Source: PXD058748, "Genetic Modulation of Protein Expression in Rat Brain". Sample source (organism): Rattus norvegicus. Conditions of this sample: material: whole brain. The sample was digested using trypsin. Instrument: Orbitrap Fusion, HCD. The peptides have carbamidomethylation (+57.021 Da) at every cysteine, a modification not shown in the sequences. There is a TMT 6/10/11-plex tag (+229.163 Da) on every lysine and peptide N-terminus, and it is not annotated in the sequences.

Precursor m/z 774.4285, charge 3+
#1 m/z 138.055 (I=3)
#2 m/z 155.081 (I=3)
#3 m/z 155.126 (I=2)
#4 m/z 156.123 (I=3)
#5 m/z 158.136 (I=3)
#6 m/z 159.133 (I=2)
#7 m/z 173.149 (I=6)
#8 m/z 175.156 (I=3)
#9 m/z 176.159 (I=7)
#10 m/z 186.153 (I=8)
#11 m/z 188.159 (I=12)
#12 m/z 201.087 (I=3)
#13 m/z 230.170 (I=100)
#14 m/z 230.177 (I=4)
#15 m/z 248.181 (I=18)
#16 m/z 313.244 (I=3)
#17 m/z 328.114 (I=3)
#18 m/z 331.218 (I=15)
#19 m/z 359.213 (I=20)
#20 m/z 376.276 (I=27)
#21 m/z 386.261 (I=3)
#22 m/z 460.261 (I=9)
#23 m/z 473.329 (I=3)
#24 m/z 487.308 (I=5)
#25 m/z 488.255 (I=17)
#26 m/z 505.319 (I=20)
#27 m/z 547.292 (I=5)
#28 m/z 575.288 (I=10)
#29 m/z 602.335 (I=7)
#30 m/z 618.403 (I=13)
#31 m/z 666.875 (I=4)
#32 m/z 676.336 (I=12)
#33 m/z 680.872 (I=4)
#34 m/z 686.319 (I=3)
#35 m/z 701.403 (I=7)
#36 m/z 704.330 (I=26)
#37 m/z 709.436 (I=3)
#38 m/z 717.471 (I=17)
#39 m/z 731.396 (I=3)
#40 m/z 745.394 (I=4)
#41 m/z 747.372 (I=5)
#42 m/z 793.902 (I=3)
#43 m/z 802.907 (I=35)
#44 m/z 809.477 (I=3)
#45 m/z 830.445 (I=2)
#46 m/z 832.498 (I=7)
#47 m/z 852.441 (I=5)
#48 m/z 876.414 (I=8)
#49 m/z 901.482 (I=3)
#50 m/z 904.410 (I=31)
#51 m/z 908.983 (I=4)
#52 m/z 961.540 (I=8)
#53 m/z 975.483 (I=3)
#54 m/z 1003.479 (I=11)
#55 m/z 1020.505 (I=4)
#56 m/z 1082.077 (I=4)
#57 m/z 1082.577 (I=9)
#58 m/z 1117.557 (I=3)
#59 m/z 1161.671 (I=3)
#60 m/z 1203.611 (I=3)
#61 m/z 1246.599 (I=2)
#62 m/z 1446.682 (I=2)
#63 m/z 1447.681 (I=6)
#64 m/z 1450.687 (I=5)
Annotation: cleaved tag at 230.170, b10^2 at 802.907, b6 at 904.410, y1 at 376.276, b4 at 704.330, b1 at 359.213, y2 at 505.319, y4 at 717.471, b2 at 488.255, a1 at 331.218, y3 at 618.403, a4 at 676.336, b7 at 1003.479, b3 at 575.288, a2 at 460.261, y6 at 961.540, a6 at 876.414, int VKED at 701.403, y5 at 832.498, int KED at 602.335, a3 at 547.292, y2-H2O at 487.308, b11^2 at 852.441, b8^2 at 680.872, b9^2 at 745.394, b12^2 at 908.983, a7 at 975.483, int EA at 201.087, b10-H2O^2 at 793.902, y10^2 at 809.477, y8^2 at 709.436, b4-H2O at 686.319
Match: EESEAEVKEDVIEK
Probability correct: 99%
Other contenders: nothing close
Modifications: only the fixed ones; Molecular formula: C92[13C]12H172N19[15N]3O36; Precursor error: +0.8 ppm; Stretches of unproven order: A5-E6